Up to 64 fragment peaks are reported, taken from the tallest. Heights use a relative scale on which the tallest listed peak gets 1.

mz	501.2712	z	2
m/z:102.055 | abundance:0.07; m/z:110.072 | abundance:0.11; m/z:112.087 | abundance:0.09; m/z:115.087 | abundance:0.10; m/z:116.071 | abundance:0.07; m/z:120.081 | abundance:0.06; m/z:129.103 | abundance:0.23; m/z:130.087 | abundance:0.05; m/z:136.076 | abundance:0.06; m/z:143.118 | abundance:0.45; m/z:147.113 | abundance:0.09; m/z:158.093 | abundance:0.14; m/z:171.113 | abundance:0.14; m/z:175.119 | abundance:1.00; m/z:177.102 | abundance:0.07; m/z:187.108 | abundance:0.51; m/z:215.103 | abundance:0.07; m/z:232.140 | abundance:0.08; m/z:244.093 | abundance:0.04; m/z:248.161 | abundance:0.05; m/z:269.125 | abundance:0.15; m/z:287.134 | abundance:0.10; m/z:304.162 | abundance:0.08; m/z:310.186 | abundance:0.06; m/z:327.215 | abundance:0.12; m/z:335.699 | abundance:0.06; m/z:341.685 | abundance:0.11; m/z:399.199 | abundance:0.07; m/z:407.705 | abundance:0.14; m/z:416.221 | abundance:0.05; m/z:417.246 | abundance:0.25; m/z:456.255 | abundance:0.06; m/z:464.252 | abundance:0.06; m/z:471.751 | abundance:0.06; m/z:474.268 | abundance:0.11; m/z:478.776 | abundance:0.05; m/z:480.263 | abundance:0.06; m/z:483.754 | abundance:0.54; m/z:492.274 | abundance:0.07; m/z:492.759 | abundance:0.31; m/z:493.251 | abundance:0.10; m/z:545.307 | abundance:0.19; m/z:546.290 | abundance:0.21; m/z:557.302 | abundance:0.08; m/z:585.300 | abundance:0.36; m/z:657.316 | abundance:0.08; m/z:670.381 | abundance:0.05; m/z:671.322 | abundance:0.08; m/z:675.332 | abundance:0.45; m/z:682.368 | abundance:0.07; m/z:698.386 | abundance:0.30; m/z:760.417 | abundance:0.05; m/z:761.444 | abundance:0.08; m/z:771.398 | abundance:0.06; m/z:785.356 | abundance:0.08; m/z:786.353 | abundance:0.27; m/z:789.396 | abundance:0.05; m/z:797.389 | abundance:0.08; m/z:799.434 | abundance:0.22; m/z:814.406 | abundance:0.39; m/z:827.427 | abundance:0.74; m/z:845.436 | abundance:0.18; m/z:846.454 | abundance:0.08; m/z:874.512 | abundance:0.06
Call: GLREEIER
How sure: 0.99
Mods: none; Molecular formula: C41H72N14O15; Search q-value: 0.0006; Protein's organism: Vibrio cholerae
Fragment assignments:
175.119	y(1)
827.427	b(7)
675.332	y(5)
143.118	a(2)
814.406	y(6)-NH3
585.300	b(5)
492.759	prec-NH3 2+
698.386	b(6)
417.246	y(3)
799.434	a(7)
546.290	y(4)
158.093	y(1)-NH3
407.705	y(6)-NH3 2+
171.113	b(2)
327.215	b(3)
287.134	y(2)-NH3
112.087	immonium R-NH3
557.302	a(5)
304.162	y(2)
657.316	y(5)-H2O
102.055	immonium E
310.186	b(3)-NH3
456.255	b(4)
464.252	y(7)-NH3 2+
416.221	y(6) 2+

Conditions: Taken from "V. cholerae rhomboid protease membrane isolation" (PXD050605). The sample under study is from Vibrio cholerae O1 biovar El Tor str. N16961. Protein cleavage by trypsin. The spectra were recorded on Orbitrap Fusion Lumos.